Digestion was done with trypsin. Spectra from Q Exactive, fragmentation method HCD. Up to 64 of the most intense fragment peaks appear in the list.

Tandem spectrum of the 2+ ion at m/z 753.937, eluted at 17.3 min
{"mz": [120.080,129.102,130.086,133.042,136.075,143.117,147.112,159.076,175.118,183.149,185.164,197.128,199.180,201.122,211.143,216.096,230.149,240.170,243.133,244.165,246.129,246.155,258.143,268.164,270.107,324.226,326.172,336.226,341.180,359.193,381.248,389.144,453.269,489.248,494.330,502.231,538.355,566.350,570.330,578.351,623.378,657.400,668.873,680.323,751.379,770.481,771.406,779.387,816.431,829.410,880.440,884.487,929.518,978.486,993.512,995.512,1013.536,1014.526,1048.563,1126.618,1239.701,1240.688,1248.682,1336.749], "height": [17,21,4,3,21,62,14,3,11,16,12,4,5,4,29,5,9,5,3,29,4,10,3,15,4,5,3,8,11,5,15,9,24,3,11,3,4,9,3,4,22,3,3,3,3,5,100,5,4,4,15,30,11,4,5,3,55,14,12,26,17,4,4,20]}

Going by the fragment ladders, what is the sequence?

The precursor has m/z 753.937 and charge 2+, which gives a neutral mass of 1505.859 Da.

y series, read from the C-terminus, starting from water plus a proton (19.018):
y1 175.118: +156.100 = R
y2 246.155: +71.037 = A
y ion 771.406: +525.251 = unidentified residues
y ion 884.487: +113.081 = L/I
y ion 1013.536: +129.049 = E
y ion 1126.618: +113.082 = L/I
y ion 1239.701: +113.083 = L/I
y ion 1336.749: +97.048 = P
Delta (MH+ - last y): 170.12 = L/I with the terminal +57.02

b fragments, read from the N-terminus, starting with one proton (1.007):
b ion 268.164: +267.157 = unidentified residues
b ion 381.248: +113.084 = L/I
b ion 494.330: +113.082 = L/I
b ion 623.378: +129.048 = E

Reading, N- to C-terminus: [+57.0215]-LPLLEL<525.251>AR (unresolved stretches are given as masses). L stands for leucine or isoleucine, which have the same mass.

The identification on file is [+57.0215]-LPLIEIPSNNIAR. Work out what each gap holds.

- PSNNI: calculated 525.255, observed 525.251
Its calculated mass is 1505.857 Da, and the precursor gives 1505.859.

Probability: 0.85
Fragment matches:
175.118	y1+
246.155	y2+
771.406	y7+
884.487	y8+
1013.536	y9+
1126.618	y10+
1239.701	y11+
1336.749	y12+
668.873	y12++
268.164	b2+
381.248	b3+
494.330	b4+
623.378	b5+
995.512	y9-H2O+
143.117	a1+
240.170	a2+
183.149	internal PL-CO
211.143	internal PL
243.133	internal IE
324.226	internal PLI
453.269	internal PLIE
566.350	internal PLIEI